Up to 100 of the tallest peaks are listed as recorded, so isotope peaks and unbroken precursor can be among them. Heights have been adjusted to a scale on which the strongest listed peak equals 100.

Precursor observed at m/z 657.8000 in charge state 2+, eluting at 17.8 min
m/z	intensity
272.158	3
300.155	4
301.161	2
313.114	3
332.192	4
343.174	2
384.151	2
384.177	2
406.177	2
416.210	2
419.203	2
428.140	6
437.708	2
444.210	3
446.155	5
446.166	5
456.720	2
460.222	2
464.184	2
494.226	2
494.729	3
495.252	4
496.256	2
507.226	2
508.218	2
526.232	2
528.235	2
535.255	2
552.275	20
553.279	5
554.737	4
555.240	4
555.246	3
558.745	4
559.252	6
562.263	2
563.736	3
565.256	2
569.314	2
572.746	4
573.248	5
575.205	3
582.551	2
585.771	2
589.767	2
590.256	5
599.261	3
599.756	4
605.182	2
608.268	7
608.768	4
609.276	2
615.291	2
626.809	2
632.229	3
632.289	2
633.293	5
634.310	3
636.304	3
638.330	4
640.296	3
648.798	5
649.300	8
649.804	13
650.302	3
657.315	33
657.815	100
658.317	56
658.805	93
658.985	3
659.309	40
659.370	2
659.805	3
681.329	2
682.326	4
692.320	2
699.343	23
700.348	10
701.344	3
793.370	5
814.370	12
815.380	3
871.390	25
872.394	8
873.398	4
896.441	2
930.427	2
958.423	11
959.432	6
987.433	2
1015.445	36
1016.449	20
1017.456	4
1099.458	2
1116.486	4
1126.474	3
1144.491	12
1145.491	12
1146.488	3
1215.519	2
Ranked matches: {"VAEGSGDFGYNAK": 0.99}
Modified residues: none
Elemental formula: C57H83N15O21
Mass error: -2.5 ppm
Backbone bonds with an ion: 10 of 12
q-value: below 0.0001
Order not shown by the fragments: N11-K13
Annotated peaks: y3 at 332.192, y4 at 495.252, y5 at 552.275, y6 at 699.343, y7 at 814.370, y8 at 871.390, y9 at 958.423, y10 at 1015.445, y11 at 1144.491, y11 2+ at 572.746, y12 at 1215.519, y12 2+ at 608.268, b3 at 300.155, b5 at 444.210, y5-NH3 at 535.255, y11-H2O at 1126.474, y11-H2O 2+ at 563.736, y12-H2O 2+ at 599.261, y12-NH3 2+ at 599.756, a3 at 272.158, a5 at 416.210, parent-H2O 2+ at 648.798, b3 isotope at 301.161, y4 isotope at 496.256, y5 isotope at 553.279, y11 2+ isotope at 573.248, y12 2+ isotope at 608.768, parent-H2O 2+ isotope at 649.300, y6 isotope at 700.348, y7 isotope at 815.380, y8 isotope at 872.394, y8 2nd isotope at 873.398, y9 isotope at 959.432, y10 isotope at 1016.449, y10 2nd isotope at 1017.456, y11 isotope at 1145.491, y11 2nd isotope at 1146.488

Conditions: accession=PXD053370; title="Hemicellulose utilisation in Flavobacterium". Origin (species): Flavobacterium sp. F52. Sample conditions: strain: DSM2064 (UW101); material: whole cells; medium: minimal A medium with xyloglucan. The enzyme used for digestion was trypsin. Which instrument? Orbitrap Fusion.